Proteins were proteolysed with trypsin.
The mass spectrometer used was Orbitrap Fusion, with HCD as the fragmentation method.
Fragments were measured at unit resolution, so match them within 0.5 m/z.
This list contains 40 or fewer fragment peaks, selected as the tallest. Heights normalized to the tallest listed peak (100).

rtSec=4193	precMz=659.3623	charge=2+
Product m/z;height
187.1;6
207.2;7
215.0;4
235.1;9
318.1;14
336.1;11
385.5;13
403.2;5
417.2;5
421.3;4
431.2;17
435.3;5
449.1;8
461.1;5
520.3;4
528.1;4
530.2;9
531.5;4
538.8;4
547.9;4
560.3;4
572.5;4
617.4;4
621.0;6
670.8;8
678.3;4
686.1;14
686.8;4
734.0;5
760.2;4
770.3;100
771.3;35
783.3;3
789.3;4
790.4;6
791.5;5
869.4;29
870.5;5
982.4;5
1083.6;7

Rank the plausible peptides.
- YATIVPIVGGGDR: very strong

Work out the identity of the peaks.
| m/z | ion |
|---|---|
| 207.2 | a(2) |
| 235.1 | b(2) |
| 318.1 | b(3)-H2O |
| 336.1 | b(3) |
| 385.5 | y(8)²⁺ |
| 421.3 | a(4) |
| 431.2 | b(4)-H2O |
| 435.3 | y(9)²⁺ |
| 449.1 | b(4) |
| 461.1 | y(5) |
| 520.3 | a(5) |
| 530.2 | b(5)-H2O |
| 560.3 | y(6) |
| 617.4 | a(6) |
| 770.3 | y(8) |
| 771.3 | y(8) iso1 |
| 869.4 | y(9) |
| 870.5 | y(9) iso1 |
| 982.4 | y(10) |
| 1083.6 | y(11) |

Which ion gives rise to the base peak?
The peak at m/z 770.3 is assigned to y(8), which represents the last 8 residues (PIVGGGDR), charge 1+.

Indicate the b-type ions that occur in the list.
b2, b3 and b4.